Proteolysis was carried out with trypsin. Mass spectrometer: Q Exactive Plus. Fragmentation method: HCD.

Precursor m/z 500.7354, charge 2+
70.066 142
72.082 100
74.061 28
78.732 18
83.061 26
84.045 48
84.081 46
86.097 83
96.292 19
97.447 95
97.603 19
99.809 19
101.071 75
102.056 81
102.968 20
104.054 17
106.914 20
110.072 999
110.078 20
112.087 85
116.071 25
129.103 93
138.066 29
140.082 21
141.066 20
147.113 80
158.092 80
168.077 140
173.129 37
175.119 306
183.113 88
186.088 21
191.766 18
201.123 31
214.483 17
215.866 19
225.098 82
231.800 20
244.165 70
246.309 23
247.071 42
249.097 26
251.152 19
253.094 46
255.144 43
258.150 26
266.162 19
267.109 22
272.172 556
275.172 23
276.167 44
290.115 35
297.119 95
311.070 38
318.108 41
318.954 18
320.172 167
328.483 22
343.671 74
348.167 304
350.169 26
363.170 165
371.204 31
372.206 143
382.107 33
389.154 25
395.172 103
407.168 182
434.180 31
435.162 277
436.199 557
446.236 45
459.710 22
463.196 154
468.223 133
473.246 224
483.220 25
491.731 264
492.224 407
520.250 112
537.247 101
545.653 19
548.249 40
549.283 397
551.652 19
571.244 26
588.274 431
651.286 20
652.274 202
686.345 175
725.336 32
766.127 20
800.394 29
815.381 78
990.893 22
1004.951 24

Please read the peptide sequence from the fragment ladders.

Neutral precursor mass: 999.456 Da, from m/z 500.7354 at charge 2+.

Series: y; read from: C-terminus; start: water plus a proton (19.018):
y1 175.119: +156.101 = R
y2 276.167: +101.048 = T
y3 436.199: +160.032 = C(+57.02)
y4 549.283: +113.084 = L/I
y5 686.345: +137.062 = H
y6 815.381: +129.036 = E
The whole peptide (MH+) lies 185.08 above the last y ion, matching a gap that may be A + N, or G + Q (this step gives no order)

So far the sequence reads [gap 185.08]EHLC[Carbamidomethyl]TR, with masses in place of the unread parts. Read L as L or I.

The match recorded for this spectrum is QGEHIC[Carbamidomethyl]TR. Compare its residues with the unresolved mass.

QG accounts for the 185.08 gap (calc. 185.080).
The whole peptide comes to 999.456 Da, against 999.456 measured.

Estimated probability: 0.99
Labelled peaks: immonium T at 74.061 | immonium E-18 at 84.045 | immonium L/I at 86.097 | a1 at 101.071 | immonium E at 102.056 | immonium H at 110.072 | immonium R-17 at 112.087 | a2 at 158.092 | b2-18 at 168.077 | y1 at 175.119 | b2 at 186.088 | internal EH-18 at 249.097 | internal HI at 251.152 | internal EH at 267.109 | y2 at 276.167 | b3-18 at 297.119 | y5^2 at 343.671 | b4-18 at 434.180 | b4-17 at 435.162 | y3 at 436.199 | p-18^2 at 491.731 | p-17^2 at 492.224 | b5-17 at 548.249 | y4 at 549.283 | y5 at 686.345 | y6 at 815.381